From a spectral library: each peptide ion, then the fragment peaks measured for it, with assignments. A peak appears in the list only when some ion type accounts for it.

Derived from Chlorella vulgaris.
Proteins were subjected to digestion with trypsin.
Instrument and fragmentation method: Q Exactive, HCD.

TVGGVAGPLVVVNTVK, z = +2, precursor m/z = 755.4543
129.102:58 = y1-H2O / 130.087:14 = y1-NH3 /
147.113:25 = y1 / 173.128:100 = a2 /
183.113:8 = b2-H2O / 201.123:60 = b2 /
214.118:29 = VGG internal / 226.119:16 = AGP internal /
240.134:25 = b3-H2O / 258.144:17 = b3 /
268.165:17 = GPL internal / 297.155:26 = b4-H2O /
313.186:8 = VVN internal / 315.165:20 = b4 /
339.201:13 = AGPL internal / 386.241:9 = a5 /
396.224:16 = b5-H2O / 414.234:9 = b5 /
461.272:9 = y4 / 560.341:15 = y5 /
659.406:16 = y6 / 968.618:35 = y9 /
1025.632:47 = y10 / 1096.681:44 = y11
P(correct): 99%

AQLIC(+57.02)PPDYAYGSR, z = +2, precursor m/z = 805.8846
101.071:6 = immonium Q / 133.043:9 = immonium C(cam) /
136.076:7 = immonium Y / 172.108:2 = a2 /
175.119:7 = y1 / 183.076:16 = b2-NH3 /
199.180:7 = LI-CO internal / 200.103:100 = b2 /
227.175:4 = LI internal / 274.121:3 = IC(+57.02) internal /
296.159:2 = b3-NH3 / 310.139:3 = PPD internal /
313.186:66 = b3 / 319.172:3 = y3 /
387.205:5 = LIC(+57.02) internal / 398.277:4 = a4 /
409.245:2 = b4-NH3 / 426.271:8 = b4 /
464.710:4 = y8^2+ / 482.234:5 = y4 /
513.238:20 = y9^2+ / 553.269:4 = y5 /
593.250:3 = y10^2+ / 716.336:25 = y6 /
831.362:5 = y7 / 928.414:16 = y8 /
1008.446:5 = y9-NH3 / 1025.468:80 = y9 /
1168.464:5 = y10-NH3 / 1185.499:53 = y10 /
1298.575:16 = y11 / 1411.665:7 = y12
P(correct): 99%

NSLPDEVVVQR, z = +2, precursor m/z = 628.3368
101.071:17 = immonium Q / 102.055:8 = immonium E /
174.087:14 = a2 / 175.119:17 = y1 /
184.072:9 = b2-H2O / 202.082:29 = b2 /
287.171:11 = a3 / 297.156:23 = b3-H2O /
315.166:20 = b3 / 342.130:9 = PDE internal /
402.246:7 = y3 / 441.198:9 = PDEV internal /
471.256:18 = y8^2+ / 501.315:8 = y4 /
600.381:7 = y5 / 729.427:16 = y6 /
844.451:14 = y7 / 941.505:100 = y8
P(correct): 99%

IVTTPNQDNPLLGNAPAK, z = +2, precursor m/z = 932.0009
129.102:77 = y1-H2O / 130.086:35 = y1-NH3 /
141.102:11 = AP-CO internal / 147.113:69 = y1 /
169.097:19 = AP internal / 175.106:11 = TT-CO internal /
185.092:47 = TT-H2O internal / 185.164:90 = a2 /
201.123:8 = y2-NH3 / 203.102:9 = TT internal /
212.103:47 = PN internal / 213.160:83 = b2 /
296.197:34 = b3-H2O / 314.207:32 = b3 /
315.202:99 = y3 / 340.162:28 = PNQ internal /
386.239:23 = y4 / 397.244:41 = b4-H2O /
455.187:35 = PNQD internal / 557.305:95 = y6 /
569.230:23 = PNQDN internal / 670.385:41 = y7 /
724.880:100 = y14^2+ / 880.520:83 = y9 /
994.554:28 = y10 / 1109.583:31 = y11 /
1237.642:9 = y12 / 1238.646:9 = y12 isotope /
1448.749:84 = y14
P(correct): 98%

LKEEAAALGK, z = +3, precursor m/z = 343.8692
102.055:32 = immonium E / 129.102:99 = y1-H2O /
130.086:35 = y1-NH3 / 147.113:53 = y1 /
177.112:52 = b3-H2O^2+ / 186.123:20 = y2-H2O /
187.108:8 = y2-NH3 / 204.134:92 = y2 /
242.186:8 = b2 / 312.118:6 = EEA-H2O internal /
317.218:41 = y3 / 327.201:100 = AAAL internal /
330.130:6 = EEA internal / 353.219:6 = b3-H2O /
388.255:32 = y4 / 458.224:6 = KEEA internal /
459.294:12 = y5 / 500.270:5 = b4 /
571.308:8 = b5
P(correct): 99%